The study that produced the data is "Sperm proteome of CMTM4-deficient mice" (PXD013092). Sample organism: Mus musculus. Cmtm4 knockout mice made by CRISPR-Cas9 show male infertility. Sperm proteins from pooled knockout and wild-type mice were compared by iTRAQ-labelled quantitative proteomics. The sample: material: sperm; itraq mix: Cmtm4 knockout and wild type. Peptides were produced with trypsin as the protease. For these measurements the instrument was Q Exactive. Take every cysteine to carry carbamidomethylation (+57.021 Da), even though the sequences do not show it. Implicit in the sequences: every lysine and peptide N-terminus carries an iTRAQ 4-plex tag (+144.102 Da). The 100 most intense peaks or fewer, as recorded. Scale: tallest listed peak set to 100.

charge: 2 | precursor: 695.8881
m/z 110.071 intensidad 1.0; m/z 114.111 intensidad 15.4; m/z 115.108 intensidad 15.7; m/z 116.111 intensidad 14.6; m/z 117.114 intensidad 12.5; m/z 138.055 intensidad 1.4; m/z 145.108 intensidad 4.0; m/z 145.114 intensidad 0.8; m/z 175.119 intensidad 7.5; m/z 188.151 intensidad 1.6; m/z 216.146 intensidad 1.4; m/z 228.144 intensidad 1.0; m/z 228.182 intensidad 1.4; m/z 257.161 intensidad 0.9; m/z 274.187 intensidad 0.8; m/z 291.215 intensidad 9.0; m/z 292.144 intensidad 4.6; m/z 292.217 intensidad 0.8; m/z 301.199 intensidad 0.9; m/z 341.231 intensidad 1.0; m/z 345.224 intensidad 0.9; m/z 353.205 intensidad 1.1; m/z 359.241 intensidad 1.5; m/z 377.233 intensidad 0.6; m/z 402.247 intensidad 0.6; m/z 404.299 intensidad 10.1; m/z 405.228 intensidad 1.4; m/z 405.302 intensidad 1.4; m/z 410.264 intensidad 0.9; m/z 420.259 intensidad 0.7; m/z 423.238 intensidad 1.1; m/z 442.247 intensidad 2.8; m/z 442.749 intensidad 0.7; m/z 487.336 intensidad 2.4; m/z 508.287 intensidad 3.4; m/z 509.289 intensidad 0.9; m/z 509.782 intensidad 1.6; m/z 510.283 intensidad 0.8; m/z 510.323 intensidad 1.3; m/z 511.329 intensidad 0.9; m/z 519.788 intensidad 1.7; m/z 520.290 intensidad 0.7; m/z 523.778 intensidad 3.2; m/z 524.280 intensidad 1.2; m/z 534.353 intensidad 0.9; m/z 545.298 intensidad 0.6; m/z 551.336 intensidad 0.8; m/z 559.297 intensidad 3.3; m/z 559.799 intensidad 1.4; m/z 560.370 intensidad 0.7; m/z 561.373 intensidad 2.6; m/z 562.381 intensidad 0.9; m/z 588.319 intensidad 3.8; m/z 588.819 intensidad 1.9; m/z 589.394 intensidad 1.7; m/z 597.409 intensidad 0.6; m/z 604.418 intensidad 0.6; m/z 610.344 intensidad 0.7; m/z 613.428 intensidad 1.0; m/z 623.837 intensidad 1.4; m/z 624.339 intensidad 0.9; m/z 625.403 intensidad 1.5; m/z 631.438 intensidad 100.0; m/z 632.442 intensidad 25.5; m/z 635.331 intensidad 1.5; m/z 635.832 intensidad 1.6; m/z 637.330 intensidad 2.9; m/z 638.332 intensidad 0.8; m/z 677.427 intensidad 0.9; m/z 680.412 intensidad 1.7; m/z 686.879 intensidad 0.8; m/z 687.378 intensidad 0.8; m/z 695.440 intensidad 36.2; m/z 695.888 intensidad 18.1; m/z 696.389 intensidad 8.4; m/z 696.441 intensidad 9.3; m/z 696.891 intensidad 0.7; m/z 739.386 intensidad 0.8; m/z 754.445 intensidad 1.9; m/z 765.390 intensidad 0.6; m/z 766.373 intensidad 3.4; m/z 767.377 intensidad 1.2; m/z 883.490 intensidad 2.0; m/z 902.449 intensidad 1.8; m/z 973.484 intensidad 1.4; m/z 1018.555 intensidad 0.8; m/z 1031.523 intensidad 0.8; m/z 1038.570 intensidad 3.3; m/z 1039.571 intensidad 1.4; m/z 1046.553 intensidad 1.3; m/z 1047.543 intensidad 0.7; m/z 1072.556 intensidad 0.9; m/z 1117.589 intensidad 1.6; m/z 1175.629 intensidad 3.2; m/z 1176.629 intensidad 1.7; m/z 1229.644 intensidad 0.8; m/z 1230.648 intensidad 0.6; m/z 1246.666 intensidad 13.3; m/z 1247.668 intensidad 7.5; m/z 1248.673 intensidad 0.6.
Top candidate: AHKEEYAVR
Certainty: 99%
Modified residues: only the fixed ones
Elemental formula: C56[13C]6H99N17[15N]2O17
Share of listed intensity explained: 37%
Backbone bonds with an ion: 8 of 8
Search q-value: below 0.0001
From protein: Cilia- and flagella-associated protein 77 (Cfap77, A0A087WRI3)
Position in protein: 263-271
Organism: Mus musculus
Measured neutral mass: 1389.762 Da
Order taken from the database: none
Fragment assignments: 695.888 -> parent^2+, 115.108 -> reporter, 114.111 -> reporter, 116.111 -> reporter, 117.114 -> reporter, 696.389 -> parent^2+ M+1, 175.119 -> y(1), 145.108 -> cleaved tag, 588.319 -> y(8)^2+, 508.287 -> y(4), 766.373 -> y(6), 1038.570 -> y(7), 559.297 -> b(7)^2+, 523.778 -> b(6)^2+, 1175.629 -> y(8), 637.330 -> y(5), 442.247 -> b(5)^2+, 883.490 -> b(5), 588.819 -> y(8)^2+ M+1, 754.445 -> b(4), 1176.629 -> y(8) M+1, 519.788 -> y(7)^2+, 1117.589 -> b(7), 188.151 -> a(1), 625.403 -> b(3), 559.799 -> b(7)^2+ M+1, 1039.571 -> y(7) M+1, 216.146 -> b(1), 1046.553 -> b(6), 524.280 -> b(6)^2+ M+1, 767.377 -> y(6) M+1, 353.205 -> b(2), 110.071 -> imm. H, 257.161 -> y(2)-NH3, 509.289 -> y(4) M+1, 345.224 -> y(3), 1018.555 -> a(6), 638.332 -> y(5) M+1, 274.187 -> y(2), 686.879 -> parent-H2O^2+, 687.378 -> parent-H2O^2+ M+1, 442.749 -> b(5)^2+ M+1, 696.891 -> parent^2+ M+2, 520.290 -> y(7)^2+ M+1, 597.409 -> a(3)